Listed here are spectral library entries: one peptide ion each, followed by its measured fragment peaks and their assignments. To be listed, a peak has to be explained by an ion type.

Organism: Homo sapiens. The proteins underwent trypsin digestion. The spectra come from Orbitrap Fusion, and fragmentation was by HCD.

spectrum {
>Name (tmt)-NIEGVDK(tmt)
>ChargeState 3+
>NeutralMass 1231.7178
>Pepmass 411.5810
m/z, intensité %, attribution
102.055, 22, Imm-E
157.097, 3, GV internal
230.170, 39, cleaved tag
316.218, 5, a1
344.213, 52, b1
376.275, 88, y1
429.302, 25, a2
457.297, 59, b2
473.291, 3, y2-H2O
491.302, 100, y2
558.346, 9, a3
586.340, 35, b3
590.370, 5, y3
615.365, 3, a4
625.353, 5, b4-H2O
643.361, 75, b4
647.393, 18, y4
}
Posterior probability: 0.99

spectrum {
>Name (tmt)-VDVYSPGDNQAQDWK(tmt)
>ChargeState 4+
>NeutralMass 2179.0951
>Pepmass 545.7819
m/z, intensité %, attribution
101.071, 7, Imm-Q
136.076, 59, Imm-Y
155.082, 3, PG internal
159.092, 19, Imm-W
200.103, 3, QA internal
230.170, 13, cleaved tag
243.109, 4, NQ internal
244.093, 4, QD internal
270.108, 9, PGD internal
273.168, 9, y2-NH3 2+
301.243, 3, a1
329.238, 4, b1
376.275, 61, y1
384.151, 15, PGDN internal
394.219, 4, y4-H2O 2+
444.265, 52, b2
512.210, 15, PGDNQ internal
515.339, 9, a3
543.334, 100, b3
562.355, 61, y2
583.249, 7, PGDNQA internal
659.371, 3, y3-H2O
677.383, 53, y3
685.832, 6, y10-NH3 2+
694.344, 23, y10 2+
706.398, 71, b4
737.860, 2, y11 2+
765.435, 9, a5
775.419, 16, b5-H2O
787.429, 3, y4-H2O
788.416, 13, y4-NH3
793.430, 50, b5
805.441, 27, y4
876.478, 15, y5
1062.531, 5, b8
}
Posterior probability: 0.99

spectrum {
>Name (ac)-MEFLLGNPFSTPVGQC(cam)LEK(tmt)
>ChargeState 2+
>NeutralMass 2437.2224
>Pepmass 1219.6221
m/z, intensité %, attribution
102.055, 5, Imm-E
120.080, 14, Imm-F
146.063, 8, a1
174.058, 23, b1
230.170, 14, cleaved tag
303.100, 76, b2
359.169, 5, NPF internal
376.275, 18, y1
422.175, 18, a3
450.169, 98, b3
505.319, 11, y2
563.253, 61, b4
618.402, 10, y3
676.341, 11, b5
778.436, 20, y4
963.514, 37, y6
1074.494, 7, b9-NH3
1159.632, 100, y8
1260.690, 17, y9
1347.712, 22, y10
1591.839, 47, y12
}
Posterior probability: 0.99

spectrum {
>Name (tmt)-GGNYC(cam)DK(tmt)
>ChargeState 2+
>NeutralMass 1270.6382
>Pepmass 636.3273
m/z, intensité %, attribution
230.170, 100, cleaved tag
259.196, 4, a1
287.191, 12, b1
344.213, 7, b2
376.275, 87, y1
458.257, 19, b3
491.302, 8, y2
593.328, 11, a4
621.322, 14, b4
627.321, 10, precursor-H2O 2+
627.810, 22, precursor-NH3 2+
651.333, 16, y3
753.353, 5, a5
781.347, 9, b5
814.400, 11, y4
896.377, 81, b6
928.439, 6, y5
985.465, 13, y6
}
Posterior probability: 0.99

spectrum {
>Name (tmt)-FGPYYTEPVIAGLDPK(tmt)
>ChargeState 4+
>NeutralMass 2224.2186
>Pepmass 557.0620
m/z, intensité %, attribution
102.055, 4, Imm-E
120.081, 3, Imm-F
136.076, 27, Imm-Y
143.118, 4, GL-CO internal
169.133, 14, PV-CO internal
171.113, 5, GL internal
185.092, 2, DP-CO internal
185.128, 2, IA internal
197.128, 20, PV internal
213.087, 2, DP internal
229.118, 3, LD internal
230.170, 9, cleaved tag
231.097, 4, TE internal
237.168, 41, y2 2+
242.150, 4, IAG internal
286.140, 3, GLD internal
294.681, 5, y3 2+
310.212, 8, PVI internal
357.177, 5, AGLD internal
376.275, 31, y1
377.239, 3, b1
381.250, 4, PVIA internal
434.260, 20, b2
438.271, 4, PVIAG internal
473.328, 100, y2
588.356, 18, y3
666.382, 13, a4
694.377, 44, b4
758.462, 10, y5
829.501, 7, y6
857.440, 19, b5
940.477, 10, b6-H2O
942.584, 4, y7
958.489, 7, b6
1059.536, 3, a7
1069.523, 4, b7-H2O
1087.530, 32, b7
1283.651, 9, b9
}
Posterior probability: 0.99